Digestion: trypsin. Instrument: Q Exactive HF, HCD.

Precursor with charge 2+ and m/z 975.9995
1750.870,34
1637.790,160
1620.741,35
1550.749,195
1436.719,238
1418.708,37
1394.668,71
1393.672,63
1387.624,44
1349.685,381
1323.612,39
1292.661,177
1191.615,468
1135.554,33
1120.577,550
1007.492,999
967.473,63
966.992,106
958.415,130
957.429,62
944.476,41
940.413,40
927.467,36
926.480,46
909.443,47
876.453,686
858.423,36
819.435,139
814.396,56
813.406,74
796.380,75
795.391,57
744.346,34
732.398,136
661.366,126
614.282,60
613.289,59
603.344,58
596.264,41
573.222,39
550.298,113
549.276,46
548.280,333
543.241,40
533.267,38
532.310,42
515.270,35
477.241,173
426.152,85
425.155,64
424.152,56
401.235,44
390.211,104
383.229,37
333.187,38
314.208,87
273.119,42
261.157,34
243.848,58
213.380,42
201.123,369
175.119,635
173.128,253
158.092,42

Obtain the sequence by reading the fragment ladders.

A precursor at m/z 975.9995 with charge 2+ means a neutral mass of 1949.984 Da.

Stepping through the y ions from the C-terminus, beginning from water plus a proton (19.018):
y1 175.119: +156.101 = R
y3 333.187: +158.068 = possibly A + S, or G + T (order not shown)
y4 390.211: +57.024 = G
y5 477.241: +87.030 = S
y6 548.280: +71.039 = A
y7 661.366: +113.086 = L/I
y8 732.398: +71.032 = A
y9 819.435: +87.037 = S
y10 876.453: +57.018 = G
y11 1007.492: +131.039 = M
y12 1120.577: +113.085 = L/I
y13 1191.615: +71.038 = A
y14 1292.661: +101.046 = T
y15 1349.685: +57.024 = G
y16 1436.719: +87.034 = S
y17 1550.749: +114.030 = N
y18 1637.790: +87.041 = S
y19 1750.870: +113.080 = L/I
Difference between MH+ and the last y ion: 200.12 = possibly L/I + S, or T + V (order not shown)

b series, reading in from the N-terminus, initial value a proton (1.007):
b2 201.123: +200.116 = possibly L/I + S, or T + V (order not shown)
b3 314.208: +113.085 = L/I
b4 401.235: +87.027 = S

Result: (200.116 Da)LSNSGTALMGSALASG(158.068 Da)R, incomplete where a mass is shown. Leu and Ile weigh the same, so both are written L.

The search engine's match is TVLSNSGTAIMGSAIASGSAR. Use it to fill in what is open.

The gap of 200.116 is TV, calculated 200.116.
The gap of 158.068 is SA, calculated 158.069.
The peptide's calculated mass is 1949.984 Da.

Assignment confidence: high
Fragment ions:
ion	m/z
y(11)	1007.492
y(10)	876.453
y(1)	175.119
y(12)	1120.577
y(13)	1191.615
y(15)	1349.685
b(2)	201.123
y(6)	548.280
a(2)	173.128
y(16)	1436.719
y(17)	1550.749
y(14)	1292.661
y(5)	477.241
y(18)	1637.790
y(9)	819.435
y(8)	732.398
y(7)	661.366
prec-H2O²⁺	966.992
y(4)	390.211
b(3)	314.208
b(9)-H2O	813.406
b(9)-NH3	814.396
b(4)	401.235
y(1)-NH3	158.092
y(3)	333.187
y(16)-H2O	1418.708
b(4)-H2O	383.229
b(10)-NH3	927.467
y(19)	1750.870